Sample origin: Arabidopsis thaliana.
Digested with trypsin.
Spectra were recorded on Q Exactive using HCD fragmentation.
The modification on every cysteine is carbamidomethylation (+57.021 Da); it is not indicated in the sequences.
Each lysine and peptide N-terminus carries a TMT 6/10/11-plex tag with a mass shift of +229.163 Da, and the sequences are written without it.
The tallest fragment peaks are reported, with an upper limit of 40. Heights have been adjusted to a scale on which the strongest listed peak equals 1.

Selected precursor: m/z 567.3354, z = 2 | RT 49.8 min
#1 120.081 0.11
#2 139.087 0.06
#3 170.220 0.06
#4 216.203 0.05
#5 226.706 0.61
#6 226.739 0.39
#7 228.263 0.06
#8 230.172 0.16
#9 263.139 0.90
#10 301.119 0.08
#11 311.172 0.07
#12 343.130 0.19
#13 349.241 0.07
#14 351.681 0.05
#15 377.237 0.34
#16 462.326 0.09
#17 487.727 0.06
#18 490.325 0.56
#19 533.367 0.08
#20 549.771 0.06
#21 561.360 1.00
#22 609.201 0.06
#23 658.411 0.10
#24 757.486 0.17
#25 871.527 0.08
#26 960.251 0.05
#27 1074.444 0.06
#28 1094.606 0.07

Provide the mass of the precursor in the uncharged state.
Multiplying (m/z − 1.00728) by 2 gives a neutral mass of 1132.656 Da.

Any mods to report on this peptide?
No reportable modification.

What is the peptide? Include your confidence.
FLAPVNPF
P(correct): 0.99

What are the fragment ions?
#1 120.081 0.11 [immonium F]
#2 139.087 0.06 [?]
#3 170.220 0.06 [?]
#4 216.203 0.05 [?]
#5 226.706 0.61 [?]
#6 226.739 0.39 [?]
#7 228.263 0.06 [?]
#8 230.172 0.16 [cleaved tag]
#9 263.139 0.90 [y2]
#10 301.119 0.08 [?]
#11 311.172 0.07 [internal PVN]
#12 343.130 0.19 [?]
#13 349.241 0.07 [a1]
#14 351.681 0.05 [?]
#15 377.237 0.34 [b1]
#16 462.326 0.09 [a2]
#17 487.727 0.06 [?]
#18 490.325 0.56 [b2]
#19 533.367 0.08 [a3]
#20 549.771 0.06 [?]
#21 561.360 1.00 [b3]
#22 609.201 0.06 [?]
#23 658.411 0.10 [b4]
#24 757.486 0.17 [b5]
#25 871.527 0.08 [b6]
#26 960.251 0.05 [?]
#27 1074.444 0.06 [?]
#28 1094.606 0.07 [?]

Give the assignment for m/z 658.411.
m/z 658.411 corresponds to b4, i.e. the first 4 residues (FLAP), charge 1+.

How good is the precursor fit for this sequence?
m/z calculated: 567.3315. Resulting error: +6.9 ppm.

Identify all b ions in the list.
b1, b2, b3, b4, b5 and b6.